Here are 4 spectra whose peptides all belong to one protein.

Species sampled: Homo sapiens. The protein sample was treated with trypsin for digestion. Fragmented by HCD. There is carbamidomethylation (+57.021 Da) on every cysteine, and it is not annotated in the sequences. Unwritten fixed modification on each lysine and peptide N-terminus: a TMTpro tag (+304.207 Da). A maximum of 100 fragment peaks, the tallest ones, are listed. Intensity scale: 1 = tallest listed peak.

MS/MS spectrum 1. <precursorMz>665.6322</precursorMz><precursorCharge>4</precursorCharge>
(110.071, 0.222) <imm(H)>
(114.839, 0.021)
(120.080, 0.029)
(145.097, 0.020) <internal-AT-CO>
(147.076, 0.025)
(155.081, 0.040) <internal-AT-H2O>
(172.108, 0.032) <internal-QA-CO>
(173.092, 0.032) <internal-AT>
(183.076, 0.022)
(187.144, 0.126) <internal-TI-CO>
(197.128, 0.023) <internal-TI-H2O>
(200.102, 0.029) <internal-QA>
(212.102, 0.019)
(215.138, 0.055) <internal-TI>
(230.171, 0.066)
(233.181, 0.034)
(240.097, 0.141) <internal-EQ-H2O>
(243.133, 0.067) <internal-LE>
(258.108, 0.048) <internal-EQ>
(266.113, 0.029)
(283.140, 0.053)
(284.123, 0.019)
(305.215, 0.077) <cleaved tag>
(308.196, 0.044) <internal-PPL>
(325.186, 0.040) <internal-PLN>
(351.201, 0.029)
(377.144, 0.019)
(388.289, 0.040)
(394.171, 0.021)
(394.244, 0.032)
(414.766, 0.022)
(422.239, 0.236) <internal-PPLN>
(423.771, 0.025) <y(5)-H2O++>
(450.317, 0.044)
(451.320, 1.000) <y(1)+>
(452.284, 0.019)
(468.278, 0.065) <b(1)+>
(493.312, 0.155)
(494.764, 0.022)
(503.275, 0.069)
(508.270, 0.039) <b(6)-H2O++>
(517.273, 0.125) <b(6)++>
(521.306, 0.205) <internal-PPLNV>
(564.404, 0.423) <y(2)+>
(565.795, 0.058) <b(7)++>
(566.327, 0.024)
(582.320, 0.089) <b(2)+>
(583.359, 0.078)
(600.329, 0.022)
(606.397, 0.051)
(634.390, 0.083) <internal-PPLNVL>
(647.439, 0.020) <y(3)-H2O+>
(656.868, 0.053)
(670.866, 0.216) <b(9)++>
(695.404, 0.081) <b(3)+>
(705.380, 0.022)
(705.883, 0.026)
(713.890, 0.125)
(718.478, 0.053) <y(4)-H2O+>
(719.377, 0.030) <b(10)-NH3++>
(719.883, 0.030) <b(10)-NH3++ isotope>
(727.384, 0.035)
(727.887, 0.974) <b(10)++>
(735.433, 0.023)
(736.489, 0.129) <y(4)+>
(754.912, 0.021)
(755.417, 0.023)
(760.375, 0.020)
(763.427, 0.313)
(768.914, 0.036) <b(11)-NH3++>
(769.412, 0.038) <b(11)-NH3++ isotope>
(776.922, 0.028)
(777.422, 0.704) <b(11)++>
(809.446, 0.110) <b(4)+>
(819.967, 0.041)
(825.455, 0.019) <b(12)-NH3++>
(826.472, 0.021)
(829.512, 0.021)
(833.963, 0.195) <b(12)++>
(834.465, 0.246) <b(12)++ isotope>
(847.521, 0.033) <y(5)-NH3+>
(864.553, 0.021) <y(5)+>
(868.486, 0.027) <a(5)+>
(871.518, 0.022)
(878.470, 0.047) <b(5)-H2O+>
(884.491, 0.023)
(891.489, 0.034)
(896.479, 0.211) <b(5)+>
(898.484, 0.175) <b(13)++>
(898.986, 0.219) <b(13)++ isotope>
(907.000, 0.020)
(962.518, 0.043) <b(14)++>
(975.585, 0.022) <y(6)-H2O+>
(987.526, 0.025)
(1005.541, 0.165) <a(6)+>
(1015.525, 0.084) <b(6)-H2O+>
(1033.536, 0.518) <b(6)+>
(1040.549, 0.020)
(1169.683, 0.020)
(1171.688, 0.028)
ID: YNLNSHPPLNVLEQATIK
Assignment confidence: near certain

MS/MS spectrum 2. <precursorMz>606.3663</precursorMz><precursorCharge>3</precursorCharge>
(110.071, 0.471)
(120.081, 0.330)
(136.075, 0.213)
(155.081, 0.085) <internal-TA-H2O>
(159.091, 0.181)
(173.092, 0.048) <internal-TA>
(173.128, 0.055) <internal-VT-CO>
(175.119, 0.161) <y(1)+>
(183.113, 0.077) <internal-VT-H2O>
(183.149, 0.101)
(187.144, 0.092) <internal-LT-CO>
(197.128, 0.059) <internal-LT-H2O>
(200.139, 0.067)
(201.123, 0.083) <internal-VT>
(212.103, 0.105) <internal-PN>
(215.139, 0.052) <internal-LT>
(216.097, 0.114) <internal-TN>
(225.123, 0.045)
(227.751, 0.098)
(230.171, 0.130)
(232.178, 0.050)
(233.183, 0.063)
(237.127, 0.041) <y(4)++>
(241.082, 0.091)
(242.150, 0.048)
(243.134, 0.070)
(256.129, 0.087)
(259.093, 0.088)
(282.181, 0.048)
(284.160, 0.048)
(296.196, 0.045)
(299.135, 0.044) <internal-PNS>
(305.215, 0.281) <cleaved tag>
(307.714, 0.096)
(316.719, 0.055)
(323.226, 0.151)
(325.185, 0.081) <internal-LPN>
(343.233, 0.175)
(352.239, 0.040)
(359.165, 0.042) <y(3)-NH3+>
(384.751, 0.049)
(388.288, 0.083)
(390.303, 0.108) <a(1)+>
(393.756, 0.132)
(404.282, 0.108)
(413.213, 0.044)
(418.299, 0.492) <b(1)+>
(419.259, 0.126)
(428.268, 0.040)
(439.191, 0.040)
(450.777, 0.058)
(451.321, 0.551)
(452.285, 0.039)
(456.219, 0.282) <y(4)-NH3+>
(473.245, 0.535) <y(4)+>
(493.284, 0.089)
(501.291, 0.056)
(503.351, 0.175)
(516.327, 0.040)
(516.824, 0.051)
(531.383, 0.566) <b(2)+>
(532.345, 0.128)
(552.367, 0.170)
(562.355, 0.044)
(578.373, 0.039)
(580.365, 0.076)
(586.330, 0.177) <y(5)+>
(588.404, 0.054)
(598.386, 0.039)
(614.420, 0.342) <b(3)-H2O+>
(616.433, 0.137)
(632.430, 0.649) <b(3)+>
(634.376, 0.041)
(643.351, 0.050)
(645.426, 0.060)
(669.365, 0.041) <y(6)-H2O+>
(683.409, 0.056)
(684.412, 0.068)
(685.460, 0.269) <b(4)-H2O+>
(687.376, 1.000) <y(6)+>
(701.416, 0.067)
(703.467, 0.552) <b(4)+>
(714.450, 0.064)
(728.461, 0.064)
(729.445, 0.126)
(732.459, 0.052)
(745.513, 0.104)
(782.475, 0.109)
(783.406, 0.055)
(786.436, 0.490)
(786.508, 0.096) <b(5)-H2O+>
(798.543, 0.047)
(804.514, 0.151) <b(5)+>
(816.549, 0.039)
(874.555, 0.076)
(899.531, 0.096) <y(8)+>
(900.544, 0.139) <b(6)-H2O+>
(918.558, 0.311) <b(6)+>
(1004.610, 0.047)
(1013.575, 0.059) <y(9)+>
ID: LLTATNLVTLPNSR
Assignment confidence: near certain

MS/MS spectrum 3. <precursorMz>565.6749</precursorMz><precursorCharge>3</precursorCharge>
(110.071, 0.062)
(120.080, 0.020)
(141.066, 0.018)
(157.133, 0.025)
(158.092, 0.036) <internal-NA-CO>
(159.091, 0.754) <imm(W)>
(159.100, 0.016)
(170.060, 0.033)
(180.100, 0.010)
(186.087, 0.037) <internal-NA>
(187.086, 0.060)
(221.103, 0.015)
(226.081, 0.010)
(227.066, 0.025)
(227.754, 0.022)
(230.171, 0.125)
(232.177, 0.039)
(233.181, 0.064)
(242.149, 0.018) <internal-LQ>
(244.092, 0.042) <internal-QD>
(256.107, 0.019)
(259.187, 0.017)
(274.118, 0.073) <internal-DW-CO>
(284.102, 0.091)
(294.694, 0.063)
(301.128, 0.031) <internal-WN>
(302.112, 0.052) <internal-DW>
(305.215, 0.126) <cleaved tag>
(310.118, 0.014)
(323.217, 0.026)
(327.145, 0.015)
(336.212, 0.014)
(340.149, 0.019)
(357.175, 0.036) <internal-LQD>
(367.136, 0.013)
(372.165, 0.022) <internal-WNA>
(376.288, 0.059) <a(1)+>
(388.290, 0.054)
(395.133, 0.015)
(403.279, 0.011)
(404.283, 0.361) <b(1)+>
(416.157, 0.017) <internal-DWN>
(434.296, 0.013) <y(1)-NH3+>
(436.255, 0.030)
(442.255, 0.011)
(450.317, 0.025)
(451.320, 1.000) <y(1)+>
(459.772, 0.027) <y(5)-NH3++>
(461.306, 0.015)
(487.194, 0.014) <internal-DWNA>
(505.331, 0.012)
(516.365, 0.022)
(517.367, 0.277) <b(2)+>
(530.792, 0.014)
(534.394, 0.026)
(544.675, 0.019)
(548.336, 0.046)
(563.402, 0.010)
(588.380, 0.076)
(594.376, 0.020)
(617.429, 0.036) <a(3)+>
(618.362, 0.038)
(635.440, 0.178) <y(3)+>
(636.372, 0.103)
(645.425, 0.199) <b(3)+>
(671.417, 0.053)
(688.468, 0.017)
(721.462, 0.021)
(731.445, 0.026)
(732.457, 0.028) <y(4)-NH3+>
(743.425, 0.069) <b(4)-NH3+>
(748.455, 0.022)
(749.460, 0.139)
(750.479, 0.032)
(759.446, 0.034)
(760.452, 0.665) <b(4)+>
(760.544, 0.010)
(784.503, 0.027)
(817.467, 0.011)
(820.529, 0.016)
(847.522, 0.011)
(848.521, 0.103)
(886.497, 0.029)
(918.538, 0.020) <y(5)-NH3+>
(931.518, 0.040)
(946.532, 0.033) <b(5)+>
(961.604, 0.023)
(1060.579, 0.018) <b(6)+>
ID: VLQDWNALK
Assignment confidence: near certain

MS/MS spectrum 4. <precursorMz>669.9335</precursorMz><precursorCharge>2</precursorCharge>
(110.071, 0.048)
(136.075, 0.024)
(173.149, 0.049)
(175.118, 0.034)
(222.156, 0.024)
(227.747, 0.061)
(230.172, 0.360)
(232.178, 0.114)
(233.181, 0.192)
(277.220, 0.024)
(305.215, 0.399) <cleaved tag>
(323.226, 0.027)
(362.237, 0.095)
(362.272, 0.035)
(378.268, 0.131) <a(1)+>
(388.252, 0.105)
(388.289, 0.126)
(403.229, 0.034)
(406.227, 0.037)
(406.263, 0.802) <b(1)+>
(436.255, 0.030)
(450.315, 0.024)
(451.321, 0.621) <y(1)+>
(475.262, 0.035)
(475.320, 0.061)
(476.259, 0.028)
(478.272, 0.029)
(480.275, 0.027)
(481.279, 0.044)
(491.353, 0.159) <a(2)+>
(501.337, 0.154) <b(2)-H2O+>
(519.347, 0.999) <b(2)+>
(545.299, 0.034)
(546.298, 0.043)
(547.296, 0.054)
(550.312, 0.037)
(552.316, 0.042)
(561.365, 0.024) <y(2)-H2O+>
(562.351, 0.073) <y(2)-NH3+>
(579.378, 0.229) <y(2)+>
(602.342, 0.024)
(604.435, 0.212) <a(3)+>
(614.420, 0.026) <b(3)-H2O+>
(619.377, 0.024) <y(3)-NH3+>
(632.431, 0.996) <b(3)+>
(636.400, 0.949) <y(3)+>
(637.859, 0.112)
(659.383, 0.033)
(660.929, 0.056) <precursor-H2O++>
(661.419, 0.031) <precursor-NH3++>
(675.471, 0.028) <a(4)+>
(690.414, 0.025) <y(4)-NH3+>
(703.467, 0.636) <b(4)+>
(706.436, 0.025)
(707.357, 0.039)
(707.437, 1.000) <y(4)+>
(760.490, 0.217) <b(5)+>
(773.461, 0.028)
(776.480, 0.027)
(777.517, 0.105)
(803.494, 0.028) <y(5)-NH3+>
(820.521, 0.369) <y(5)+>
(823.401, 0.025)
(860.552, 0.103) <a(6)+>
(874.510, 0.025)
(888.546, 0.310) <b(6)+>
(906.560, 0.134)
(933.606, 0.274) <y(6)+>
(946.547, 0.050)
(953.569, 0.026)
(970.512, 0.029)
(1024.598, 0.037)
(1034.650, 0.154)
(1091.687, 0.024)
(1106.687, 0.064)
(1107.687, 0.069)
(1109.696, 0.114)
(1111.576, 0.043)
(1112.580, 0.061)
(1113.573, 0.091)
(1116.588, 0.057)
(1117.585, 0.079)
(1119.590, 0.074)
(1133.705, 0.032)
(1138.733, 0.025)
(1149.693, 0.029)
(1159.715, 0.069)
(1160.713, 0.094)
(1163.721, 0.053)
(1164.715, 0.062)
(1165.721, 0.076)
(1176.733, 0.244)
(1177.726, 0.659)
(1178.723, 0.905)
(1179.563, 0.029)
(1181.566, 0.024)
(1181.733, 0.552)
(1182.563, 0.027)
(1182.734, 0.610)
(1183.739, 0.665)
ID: TLIAGQK
Assignment confidence: near certain

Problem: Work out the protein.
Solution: E3 ubiquitin-protein ligase UBR5 (UBR5, O95071).